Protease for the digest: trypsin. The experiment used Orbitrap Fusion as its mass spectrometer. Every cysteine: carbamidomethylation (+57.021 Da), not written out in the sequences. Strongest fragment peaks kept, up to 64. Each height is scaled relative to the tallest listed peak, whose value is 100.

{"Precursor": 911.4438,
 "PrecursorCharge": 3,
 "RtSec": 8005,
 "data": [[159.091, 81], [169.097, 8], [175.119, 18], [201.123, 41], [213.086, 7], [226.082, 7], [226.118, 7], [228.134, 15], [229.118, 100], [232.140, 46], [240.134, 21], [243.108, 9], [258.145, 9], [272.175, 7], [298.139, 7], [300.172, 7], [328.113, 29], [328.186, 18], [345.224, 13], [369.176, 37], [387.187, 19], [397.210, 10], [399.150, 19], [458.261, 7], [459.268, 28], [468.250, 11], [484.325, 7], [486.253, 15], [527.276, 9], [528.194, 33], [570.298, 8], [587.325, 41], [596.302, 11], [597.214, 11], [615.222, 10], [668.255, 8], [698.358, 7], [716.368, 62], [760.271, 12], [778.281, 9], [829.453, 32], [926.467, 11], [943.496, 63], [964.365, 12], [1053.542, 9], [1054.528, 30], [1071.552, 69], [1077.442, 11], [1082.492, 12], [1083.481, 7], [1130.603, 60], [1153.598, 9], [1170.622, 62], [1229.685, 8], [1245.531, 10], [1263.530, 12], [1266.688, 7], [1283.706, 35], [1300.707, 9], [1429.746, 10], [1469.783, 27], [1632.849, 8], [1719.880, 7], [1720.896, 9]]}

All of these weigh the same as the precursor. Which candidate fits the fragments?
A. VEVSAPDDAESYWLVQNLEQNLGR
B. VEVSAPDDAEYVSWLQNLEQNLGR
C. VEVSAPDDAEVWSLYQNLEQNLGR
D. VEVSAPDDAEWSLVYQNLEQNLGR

Answer: A

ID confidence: 99%
Peak annotations:
229.118 → b2
159.091 → immonium W
1071.552 → y9
943.496 → y8
1170.622 → y10
716.368 → y6
232.140 → y2
201.123 → a2
587.325 → y5
1283.706 → y11
528.194 → int. PDDAE
829.453 → y7
1054.528 → y9-NH3
328.113 → int. PDD
459.268 → y4
1469.783 → y12
240.134 → int. VSA-H2O
399.150 → int. APDD
387.187 → int. EVSA
175.119 → y1
328.186 → b3
486.253 → b5
228.134 → int. VQ
345.224 → y3
1263.530 → b12
468.250 → b5-H2O
926.467 → y8-NH3
615.222 → int. PDDAES
397.210 → b4-H2O
1245.531 → b12-H2O
243.108 → int. QN
1053.542 → y9-H2O
527.276 → y9-H2O 2+
258.145 → int. VSA
1720.896 → y14 isotope
1153.598 → y10-NH3
570.298 → y5-NH3
1632.849 → y13
169.097 → int. AP
458.261 → a5
698.358 → y6-H2O
213.086 → int. PD
300.172 → int. WL
272.175 → int. WL-CO
1266.688 → y11-NH3
1719.880 → y14